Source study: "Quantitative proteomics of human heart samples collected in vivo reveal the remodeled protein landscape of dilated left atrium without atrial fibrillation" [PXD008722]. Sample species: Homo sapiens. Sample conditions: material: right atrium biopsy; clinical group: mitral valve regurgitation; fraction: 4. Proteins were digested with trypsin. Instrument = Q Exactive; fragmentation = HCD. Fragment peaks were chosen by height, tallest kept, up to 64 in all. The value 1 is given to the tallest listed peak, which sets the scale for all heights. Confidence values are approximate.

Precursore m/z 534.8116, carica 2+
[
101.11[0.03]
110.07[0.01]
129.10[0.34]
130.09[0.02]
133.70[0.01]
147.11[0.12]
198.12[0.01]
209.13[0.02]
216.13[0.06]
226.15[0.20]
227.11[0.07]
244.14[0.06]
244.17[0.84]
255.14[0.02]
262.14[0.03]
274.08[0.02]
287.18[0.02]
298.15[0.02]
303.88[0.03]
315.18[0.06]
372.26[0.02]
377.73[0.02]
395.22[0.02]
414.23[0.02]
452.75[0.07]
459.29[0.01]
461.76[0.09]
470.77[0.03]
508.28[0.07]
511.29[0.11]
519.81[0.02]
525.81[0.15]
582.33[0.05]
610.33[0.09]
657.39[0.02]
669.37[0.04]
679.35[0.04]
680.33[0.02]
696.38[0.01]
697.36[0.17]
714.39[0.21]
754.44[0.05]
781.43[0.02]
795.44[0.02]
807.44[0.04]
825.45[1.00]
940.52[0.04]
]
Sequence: SRAPPTSKPK (very high, 99%)
Modifications: none | Molecular formula: C46H81N15O14 | Calculated monoisotopic mass: 1067.6087 Da | Precursor error: -0.1 ppm | Bonds covered: 8 of 9 | Source protein: Ankyrin repeat and SAM domain-containing protein 1A (ANKS1A, Q92625) | Position in protein: 605-614 | Species: Homo sapiens | Observed mass: 1067.609 Da | Order not shown by the fragments: S1-R2
Fragment matches:
- y1 +K, 147.11
- y2 +P, 244.17
- y3 +K, 372.26
- y4 +S, 459.29
- y6 +PT, 657.39
- y7 +P, 754.44
- y7^2+, 377.73
- b2 +SR, 244.14
- b3 +A, 315.18
- b5^2+ +PP, 255.14
- b6 +T, 610.33
- b7 +S, 697.36
- b8 +K, 825.45
- b9^2+ +P, 461.76
- y1-H2O, 129.10
- y1-NH3, 130.09
- y2-H2O, 226.15
- b2-NH3, 227.11
- b3-NH3, 298.15
- b7-H2O, 679.35
- b7-NH3, 680.33
- b8-H2O, 807.44
- b9-H2O^2+, 452.75
- a3, 287.18
- a7, 669.37
- parent-H2O^2+, 525.81
- SK-H2O internal, 198.12
- SK internal, 216.13
- PTSK internal, 414.23
- PPTSK internal, 511.29
- imm K, 101.11